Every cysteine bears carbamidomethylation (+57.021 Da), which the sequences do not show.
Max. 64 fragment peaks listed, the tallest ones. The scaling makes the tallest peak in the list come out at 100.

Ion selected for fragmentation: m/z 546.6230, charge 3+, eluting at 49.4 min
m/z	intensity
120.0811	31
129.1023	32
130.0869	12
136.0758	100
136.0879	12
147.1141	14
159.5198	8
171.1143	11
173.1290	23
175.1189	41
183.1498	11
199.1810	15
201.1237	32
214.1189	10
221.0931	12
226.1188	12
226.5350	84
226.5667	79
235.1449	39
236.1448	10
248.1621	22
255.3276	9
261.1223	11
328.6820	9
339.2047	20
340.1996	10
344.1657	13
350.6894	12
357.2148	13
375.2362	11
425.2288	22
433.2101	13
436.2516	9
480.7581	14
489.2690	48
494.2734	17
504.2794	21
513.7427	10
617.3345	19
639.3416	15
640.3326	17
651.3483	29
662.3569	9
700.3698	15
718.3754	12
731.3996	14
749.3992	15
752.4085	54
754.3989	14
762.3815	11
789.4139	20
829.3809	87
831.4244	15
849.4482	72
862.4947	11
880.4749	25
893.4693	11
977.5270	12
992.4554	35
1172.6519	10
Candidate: KEVPYTAPTFEISR
ID confidence: 99%
Chemical formula: C75H116N18O23; Calculated mass: 1636.8461 Da; Backbone bonds with an ion: 8 of 13; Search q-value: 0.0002; Precursor neutral mass: 1636.847 Da; Residues whose order the peaks leave open: K1-V3, P4-Y5, P8-T9, I12-S13
Ions assigned: y1 175.1189 | y3 375.2362 | y4 504.2794 | y5 651.3483 | y7 849.4482 | y7++ 425.2288 | b3 357.2148 | b5 617.3345 | b6 718.3754 | b7 789.4139 | b3-H2O 339.2047 | b6-H2O 700.3698 | b6-H2O++ 350.6894 | internal PYTA 433.2101 | immonium F 120.0811 | immonium Y 136.0758

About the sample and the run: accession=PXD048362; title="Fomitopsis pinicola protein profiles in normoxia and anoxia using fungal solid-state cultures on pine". The sample originates from Fomitopsis pinicola. The digesting enzyme was trypsin. Analysis was carried out on Orbitrap Exploris 480.